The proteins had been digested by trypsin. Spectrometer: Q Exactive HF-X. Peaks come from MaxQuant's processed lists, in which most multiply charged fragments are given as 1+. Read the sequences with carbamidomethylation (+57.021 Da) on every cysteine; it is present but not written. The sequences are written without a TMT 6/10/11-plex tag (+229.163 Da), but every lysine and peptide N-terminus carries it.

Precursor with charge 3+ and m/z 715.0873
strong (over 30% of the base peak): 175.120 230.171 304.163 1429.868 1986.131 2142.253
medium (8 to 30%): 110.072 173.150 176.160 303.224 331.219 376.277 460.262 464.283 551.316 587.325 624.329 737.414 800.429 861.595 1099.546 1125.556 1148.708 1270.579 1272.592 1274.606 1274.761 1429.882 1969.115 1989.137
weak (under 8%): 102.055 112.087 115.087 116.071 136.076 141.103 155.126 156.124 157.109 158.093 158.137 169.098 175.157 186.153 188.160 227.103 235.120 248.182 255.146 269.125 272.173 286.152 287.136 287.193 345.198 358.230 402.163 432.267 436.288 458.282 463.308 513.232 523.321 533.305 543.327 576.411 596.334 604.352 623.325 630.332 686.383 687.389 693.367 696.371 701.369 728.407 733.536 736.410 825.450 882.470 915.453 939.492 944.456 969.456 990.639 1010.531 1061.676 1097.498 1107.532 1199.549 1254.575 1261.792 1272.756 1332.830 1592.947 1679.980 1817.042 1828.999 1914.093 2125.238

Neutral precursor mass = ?
The value is 2142.240 Da, the product of (m/z − 1.00728) and 3.

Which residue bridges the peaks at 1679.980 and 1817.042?
The separation is 137.062, consistent with histidine (H) at residue mass 137.059.

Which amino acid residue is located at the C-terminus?
It is lysine (K).

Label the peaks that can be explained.
376.277 → y1 +K
733.536 → y2 +K
861.595 → y3 +Q
990.639 → y4 +E
1061.676 → y5 +A
1148.708 → y6 +S
1261.792 → y7 +L
1332.830 → y8 +A
1429.882 → y9 +P
1592.947 → y10 +Y
1679.980 → y11 +S
1817.042 → y12 +H
464.283 → b2 +PH
551.316 → b3 +S
882.470 → b6 +YPA
533.305 → b3-18
696.371 → b4-18
436.288 → a2
523.321 → a3
102.055 → immonium E
110.072 → immonium H
136.076 → immonium Y
230.171 → tag ion

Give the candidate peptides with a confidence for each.
PHSYPALSAEQKK
Match confidence: 0.99